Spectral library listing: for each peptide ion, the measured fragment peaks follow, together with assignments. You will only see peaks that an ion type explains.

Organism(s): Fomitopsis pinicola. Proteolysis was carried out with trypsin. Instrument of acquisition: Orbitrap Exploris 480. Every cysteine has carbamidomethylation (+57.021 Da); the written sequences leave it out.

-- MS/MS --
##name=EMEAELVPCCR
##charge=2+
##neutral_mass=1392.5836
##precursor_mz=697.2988
243.079|18% b2-H2O
372.121|15% b3-H2O
443.160|20% b4-H2O
592.230|100% y4
691.301|42% y5
804.389|32% y6
933.443|28% y7
1004.461|29% y8
Probability correct: 99%

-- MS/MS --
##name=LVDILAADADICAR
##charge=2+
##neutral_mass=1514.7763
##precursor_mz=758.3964
175.119|15% y1
185.165|53% a2
213.160|26% b2
328.186|100% b3
441.271|23% b4
519.267|27% y4
705.338|29% y6
820.356|34% y7
891.406|54% y8
962.433|81% y9
1075.510|62% y10
Probability correct: 99%

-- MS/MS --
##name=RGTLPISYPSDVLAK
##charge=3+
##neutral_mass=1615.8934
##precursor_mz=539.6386
129.102|23% y1-H2O
136.076|100% imm. Y
147.113|14% y1
263.160|16% b5²⁺
300.117|14% int. PSD
331.234|14% y3
365.210|30% y7²⁺
399.188|19% int. PSDV
428.261|80% b4
638.399|19% b6
707.420|33% b7-H2O
725.431|26% b7
729.412|53% y7
979.508|28% y9
Probability correct: 99%

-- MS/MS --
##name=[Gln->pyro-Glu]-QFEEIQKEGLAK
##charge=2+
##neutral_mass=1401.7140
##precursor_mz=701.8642
120.081|45% imm. F
129.102|100% y1-H2O
130.086|53% y1-NH3
147.113|98% y1
200.140|23% y2-H2O
201.123|21% y2-NH3
218.150|73% y2
231.113|62% a2
388.151|76% b3
388.253|41% y4
499.287|31% y5-H2O
517.193|76% b4
517.291|35% y5
645.386|54% y6
692.866|26% p-H2O²⁺
693.356|31% p-NH3²⁺
756.430|36% y7-NH3
773.448|77% y7
886.536|69% y8
Probability correct: 99%